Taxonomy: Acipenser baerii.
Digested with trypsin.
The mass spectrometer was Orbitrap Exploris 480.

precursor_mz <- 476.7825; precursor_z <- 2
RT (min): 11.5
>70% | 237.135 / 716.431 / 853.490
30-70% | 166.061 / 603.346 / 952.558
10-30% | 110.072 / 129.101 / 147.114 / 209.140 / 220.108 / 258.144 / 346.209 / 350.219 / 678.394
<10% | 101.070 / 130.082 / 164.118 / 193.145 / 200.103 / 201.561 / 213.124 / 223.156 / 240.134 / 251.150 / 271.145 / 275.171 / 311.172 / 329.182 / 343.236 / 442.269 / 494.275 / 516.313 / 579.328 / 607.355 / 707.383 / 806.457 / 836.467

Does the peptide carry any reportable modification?
None to report.

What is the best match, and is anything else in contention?
VHISGIAQK [almost certain]

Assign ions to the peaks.
147.114 = y1, 275.171 = y2, 346.209 = y3, 516.313 = y5, 603.346 = y6, 716.431 = y7, 853.490 = y8, 237.135 = b2, 350.219 = b3, 494.275 = b5, 607.355 = b6, 678.394 = b7, 806.457 = b8, 129.101 = y1-H2O, 258.144 = y2-NH3, 329.182 = y3-NH3, 442.269 = y4-NH3, 836.467 = y8-NH3, 209.140 = a2, 952.558 = parent, 200.103 = int(AQ), 223.156 = int(HI-CO), 251.150 = int(HI), 101.070 = Q immonium, 110.072 = H immonium

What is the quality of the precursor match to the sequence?
The calculated m/z is 476.7824, so the error is +0.3 ppm.